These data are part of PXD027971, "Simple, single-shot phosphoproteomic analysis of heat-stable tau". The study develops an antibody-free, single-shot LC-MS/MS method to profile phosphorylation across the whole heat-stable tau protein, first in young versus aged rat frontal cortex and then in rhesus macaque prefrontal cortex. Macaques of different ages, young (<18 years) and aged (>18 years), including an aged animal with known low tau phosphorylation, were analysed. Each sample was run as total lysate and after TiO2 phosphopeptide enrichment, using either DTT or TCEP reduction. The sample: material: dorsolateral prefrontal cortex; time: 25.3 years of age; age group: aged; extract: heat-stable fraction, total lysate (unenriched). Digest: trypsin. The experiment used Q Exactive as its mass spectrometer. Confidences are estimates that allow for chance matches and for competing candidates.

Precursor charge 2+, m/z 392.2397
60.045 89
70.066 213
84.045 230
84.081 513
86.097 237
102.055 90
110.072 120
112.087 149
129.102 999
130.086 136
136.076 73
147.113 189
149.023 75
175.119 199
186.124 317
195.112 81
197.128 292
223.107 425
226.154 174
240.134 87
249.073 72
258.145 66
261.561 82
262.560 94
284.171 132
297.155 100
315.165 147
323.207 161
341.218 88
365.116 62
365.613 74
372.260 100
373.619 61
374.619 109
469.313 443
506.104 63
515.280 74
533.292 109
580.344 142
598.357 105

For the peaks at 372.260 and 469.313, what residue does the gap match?
That is a gap of 97.053, so it matches proline (P) (residue mass 97.053).

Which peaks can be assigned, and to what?
70.066 -> imm P, 84.045 -> imm E-18, 84.081 -> imm K-17, 102.055 -> imm E, 129.102 -> y1-18, 130.086 -> y1-17, 147.113 -> y1, 186.124 -> b2, 297.155 -> b3-18, 315.165 -> b3, 323.207 -> int PPK, 372.260 -> y3, 469.313 -> y4, 580.344 -> y5-18, 598.357 -> y5

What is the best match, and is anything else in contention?
GKEPPKK
Est. probability: 98%

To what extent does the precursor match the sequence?
m/z (calc) = 392.2398; error = -0.2 ppm.